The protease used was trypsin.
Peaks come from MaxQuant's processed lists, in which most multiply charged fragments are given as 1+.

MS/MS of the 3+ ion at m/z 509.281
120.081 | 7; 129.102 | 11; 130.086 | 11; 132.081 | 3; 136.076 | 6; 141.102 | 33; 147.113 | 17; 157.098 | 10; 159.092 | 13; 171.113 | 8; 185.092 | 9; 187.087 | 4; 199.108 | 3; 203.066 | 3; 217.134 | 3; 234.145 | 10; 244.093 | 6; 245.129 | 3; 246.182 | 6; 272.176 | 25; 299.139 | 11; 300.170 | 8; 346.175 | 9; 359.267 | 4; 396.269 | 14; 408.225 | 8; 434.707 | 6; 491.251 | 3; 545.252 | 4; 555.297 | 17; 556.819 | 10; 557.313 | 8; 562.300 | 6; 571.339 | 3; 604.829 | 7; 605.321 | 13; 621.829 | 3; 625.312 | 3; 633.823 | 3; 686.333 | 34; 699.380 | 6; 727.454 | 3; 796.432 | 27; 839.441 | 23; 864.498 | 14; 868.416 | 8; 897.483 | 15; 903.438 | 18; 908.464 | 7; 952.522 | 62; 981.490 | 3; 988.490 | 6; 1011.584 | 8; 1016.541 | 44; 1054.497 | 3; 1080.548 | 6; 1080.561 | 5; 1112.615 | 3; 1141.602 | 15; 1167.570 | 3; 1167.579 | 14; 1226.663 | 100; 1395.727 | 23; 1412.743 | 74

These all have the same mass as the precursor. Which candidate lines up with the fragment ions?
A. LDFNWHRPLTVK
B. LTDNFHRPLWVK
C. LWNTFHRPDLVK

(C)

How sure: confident
Annotated peaks:
imm. F	120.08
y(1)-H2O	129.10
y(1)-NH3	130.09
y(1)	147.11
imm. W	159.09
y(2)	246.18
a(2)	272.18
b(2)	300.17
y(3)	359.27
y(9)^2	556.82
y(5)	571.34
y(10)-H2O^2	604.83
y(10)-NH3^2	605.32
y(6)	727.45
y(7)	864.50
y(8)	1011.58
y(9)	1112.62
b(9)	1167.57
y(10)	1226.66
y(11)-NH3	1395.73
y(11)	1412.74